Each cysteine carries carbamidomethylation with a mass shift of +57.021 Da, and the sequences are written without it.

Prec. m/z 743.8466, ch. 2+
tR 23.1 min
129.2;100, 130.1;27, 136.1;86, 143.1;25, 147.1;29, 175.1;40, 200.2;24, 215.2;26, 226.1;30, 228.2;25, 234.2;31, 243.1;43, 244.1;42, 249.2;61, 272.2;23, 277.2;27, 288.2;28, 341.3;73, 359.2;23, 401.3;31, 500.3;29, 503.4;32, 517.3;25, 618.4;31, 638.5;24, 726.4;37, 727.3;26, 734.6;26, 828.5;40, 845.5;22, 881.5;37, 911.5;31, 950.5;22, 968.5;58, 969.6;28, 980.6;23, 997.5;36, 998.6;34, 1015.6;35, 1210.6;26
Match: YLNQSGCTTLDSK, 90%
Precursor mass error: +1.1 ppm; Intensity explained: 30%; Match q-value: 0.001; Source protein: Myosin motor domain-containing protein (A0A913Y8S5); Location: 239-251; Organism: Exaiptasia diaphana; Neutral mass: 1485.679 Da; Residues the ladder does not order: Y1-L2, N3-Q4, G6-D11
What each peak is:
129.2;100 (y1-H2O), 130.1;27 (none), 136.1;86 (none), 143.1;25 (none), 147.1;29 (y1), 175.1;40 (none), 200.2;24 (none), 215.2;26 (none), 226.1;30 (none), 228.2;25 (none), 234.2;31 (y2), 243.1;43 (none), 244.1;42 (none), 249.2;61 (a2), 272.2;23 (none), 277.2;27 (b2), 288.2;28 (none), 341.3;73 (none), 359.2;23 (none), 401.3;31 (none), 500.3;29 (none), 503.4;32 (none), 517.3;25 (none), 618.4;31 (none), 638.5;24 (none), 726.4;37 (none), 727.3;26 (none), 734.6;26 (none), 828.5;40 (none), 845.5;22 (none), 881.5;37 (y8), 911.5;31 (none), 950.5;22 (y9-H2O), 968.5;58 (y9), 969.6;28 (y9 isotope), 980.6;23 (none), 997.5;36 (none), 998.6;34 (none), 1015.6;35 (none), 1210.6;26 (y11)

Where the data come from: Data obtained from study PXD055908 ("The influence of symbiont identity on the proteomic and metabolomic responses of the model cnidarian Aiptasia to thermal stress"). In terms of species, the sample is from Exaiptasia diaphana. Sample details: material: host tissue fraction (symbionts removed). Enzymatic digestion was performed using trypsin. The instrument in this experiment was Orbitrap Fusion Lumos; ions were fragmented by HCD. Fragment tolerance: 0.5 m/z.